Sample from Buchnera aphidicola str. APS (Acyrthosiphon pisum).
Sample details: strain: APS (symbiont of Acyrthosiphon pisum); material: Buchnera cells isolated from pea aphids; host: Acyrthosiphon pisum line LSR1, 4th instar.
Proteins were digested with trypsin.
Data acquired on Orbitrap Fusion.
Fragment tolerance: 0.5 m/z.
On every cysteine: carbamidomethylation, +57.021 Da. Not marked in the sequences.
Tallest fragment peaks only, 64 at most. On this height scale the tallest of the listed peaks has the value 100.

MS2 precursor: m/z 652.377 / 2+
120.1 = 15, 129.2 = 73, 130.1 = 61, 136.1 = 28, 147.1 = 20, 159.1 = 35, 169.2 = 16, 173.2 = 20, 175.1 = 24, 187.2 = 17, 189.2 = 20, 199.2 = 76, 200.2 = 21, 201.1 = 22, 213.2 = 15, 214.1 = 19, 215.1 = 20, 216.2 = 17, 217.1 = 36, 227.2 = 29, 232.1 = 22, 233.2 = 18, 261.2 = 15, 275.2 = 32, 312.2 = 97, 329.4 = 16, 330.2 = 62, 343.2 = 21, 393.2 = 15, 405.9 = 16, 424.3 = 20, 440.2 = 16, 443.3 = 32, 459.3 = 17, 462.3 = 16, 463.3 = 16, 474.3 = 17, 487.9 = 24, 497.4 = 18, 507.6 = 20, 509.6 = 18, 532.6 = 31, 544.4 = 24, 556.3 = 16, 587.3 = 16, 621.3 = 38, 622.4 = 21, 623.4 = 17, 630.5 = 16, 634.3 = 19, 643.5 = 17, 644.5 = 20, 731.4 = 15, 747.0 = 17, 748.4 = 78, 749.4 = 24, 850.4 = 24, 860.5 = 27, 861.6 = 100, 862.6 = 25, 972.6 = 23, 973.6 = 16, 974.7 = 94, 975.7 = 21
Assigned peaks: y1 +K = 147.1, y2 +K = 275.2, y5 +SGI = 532.6, y7 +SE = 748.4, y8 +I = 861.6, y9 +I = 974.7, y9++ = 487.9, y10++ +I = 544.4, b2 +DT = 217.1, b3 +I = 330.2, b4 +I = 443.3, b5 +I = 556.3, y1-H2O = 129.2, b2-H2O = 199.2, b3-H2O = 312.2, a2 = 189.2, y7 iso1 = 749.4, y8 iso1 = 862.6, y9 iso1 = 975.7
Best hit: DTIIISESGIKK, confident, 99%
Intensity explained: 49%
Backbone bonds with an ion: 7 of 11
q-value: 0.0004
Neutral mass: 1302.739 Da
Order not shown by the fragments: D1-T2, S6-E7, S8-I10